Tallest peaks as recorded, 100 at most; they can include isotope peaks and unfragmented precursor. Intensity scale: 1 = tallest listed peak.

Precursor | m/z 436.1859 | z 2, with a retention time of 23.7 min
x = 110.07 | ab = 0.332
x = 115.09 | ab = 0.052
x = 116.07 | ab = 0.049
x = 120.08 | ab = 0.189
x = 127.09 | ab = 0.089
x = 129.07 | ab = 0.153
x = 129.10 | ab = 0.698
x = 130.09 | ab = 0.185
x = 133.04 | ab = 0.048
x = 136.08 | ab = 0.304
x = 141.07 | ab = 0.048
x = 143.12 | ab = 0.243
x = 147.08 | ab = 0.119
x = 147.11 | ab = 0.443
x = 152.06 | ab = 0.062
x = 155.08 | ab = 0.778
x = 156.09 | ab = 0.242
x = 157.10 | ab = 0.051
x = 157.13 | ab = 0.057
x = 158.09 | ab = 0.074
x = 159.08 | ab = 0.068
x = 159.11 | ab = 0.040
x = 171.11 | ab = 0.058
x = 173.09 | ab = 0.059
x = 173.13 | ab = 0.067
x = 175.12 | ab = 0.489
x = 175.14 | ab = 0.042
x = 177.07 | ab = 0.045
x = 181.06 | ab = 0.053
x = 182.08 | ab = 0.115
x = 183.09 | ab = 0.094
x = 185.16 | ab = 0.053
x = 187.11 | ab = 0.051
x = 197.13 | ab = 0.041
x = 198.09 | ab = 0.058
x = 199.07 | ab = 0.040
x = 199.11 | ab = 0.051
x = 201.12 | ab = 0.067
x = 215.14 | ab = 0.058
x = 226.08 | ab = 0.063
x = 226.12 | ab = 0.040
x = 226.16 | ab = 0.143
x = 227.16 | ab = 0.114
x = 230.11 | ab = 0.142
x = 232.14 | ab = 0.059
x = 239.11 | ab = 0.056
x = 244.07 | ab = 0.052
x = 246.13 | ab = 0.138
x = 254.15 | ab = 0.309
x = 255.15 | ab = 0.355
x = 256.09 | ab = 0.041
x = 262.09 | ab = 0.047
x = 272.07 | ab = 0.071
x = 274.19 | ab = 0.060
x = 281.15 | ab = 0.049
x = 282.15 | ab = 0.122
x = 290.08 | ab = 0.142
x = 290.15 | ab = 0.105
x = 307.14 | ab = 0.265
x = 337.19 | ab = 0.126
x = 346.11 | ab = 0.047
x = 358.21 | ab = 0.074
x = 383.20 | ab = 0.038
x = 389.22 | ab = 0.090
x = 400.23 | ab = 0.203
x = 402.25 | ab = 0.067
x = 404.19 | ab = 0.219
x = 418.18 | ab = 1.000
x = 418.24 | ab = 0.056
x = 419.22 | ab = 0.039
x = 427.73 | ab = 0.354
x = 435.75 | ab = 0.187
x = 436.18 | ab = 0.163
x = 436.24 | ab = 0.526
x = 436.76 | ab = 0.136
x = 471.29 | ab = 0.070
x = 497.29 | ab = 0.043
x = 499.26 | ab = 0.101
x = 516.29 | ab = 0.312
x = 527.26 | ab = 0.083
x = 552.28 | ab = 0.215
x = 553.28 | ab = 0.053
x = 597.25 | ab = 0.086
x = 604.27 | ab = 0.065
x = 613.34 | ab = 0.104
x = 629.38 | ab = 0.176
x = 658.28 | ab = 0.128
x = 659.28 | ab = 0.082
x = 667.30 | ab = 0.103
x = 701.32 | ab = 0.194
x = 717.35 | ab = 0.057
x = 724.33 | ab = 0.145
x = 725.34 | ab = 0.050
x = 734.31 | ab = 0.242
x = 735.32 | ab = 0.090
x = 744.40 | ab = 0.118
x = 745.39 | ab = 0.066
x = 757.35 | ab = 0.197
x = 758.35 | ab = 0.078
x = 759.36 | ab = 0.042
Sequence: M(ox)GDYVDR
Match probability: 90%
Formula: C35H54N10O14S
Precursor error: +3.5 ppm
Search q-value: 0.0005
Measured neutral mass: 870.357 Da
Residues the ladder does not order: none
Peak annotations: 175.12 [y1+], 136.08 [immonium Y], 404.19 [precursor-CH4SO++], 552.28 [y4+], 724.33 [y6+], 290.15 [y2+], 667.30 [y5+], 389.22 [y3+], 158.09 [y1-NH3+], 553.28 [y4+ M+1], 725.34 [y6+ M+1], 141.07 [b2-CH4SO+], 177.07 [a2+], 256.09 [b3-CH4SO+]

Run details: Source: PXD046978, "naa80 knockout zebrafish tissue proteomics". The sample analysed here came from Danio rerio. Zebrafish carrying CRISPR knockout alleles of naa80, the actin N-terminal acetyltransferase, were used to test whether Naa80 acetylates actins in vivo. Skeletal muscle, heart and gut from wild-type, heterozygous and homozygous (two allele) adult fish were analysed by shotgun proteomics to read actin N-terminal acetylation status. Conditions of this sample: material: gut; genotype: wild type. The proteins were cleaved with trypsin. The measurements used Orbitrap Exploris 480 as the mass spectrometer and HCD for fragmentation.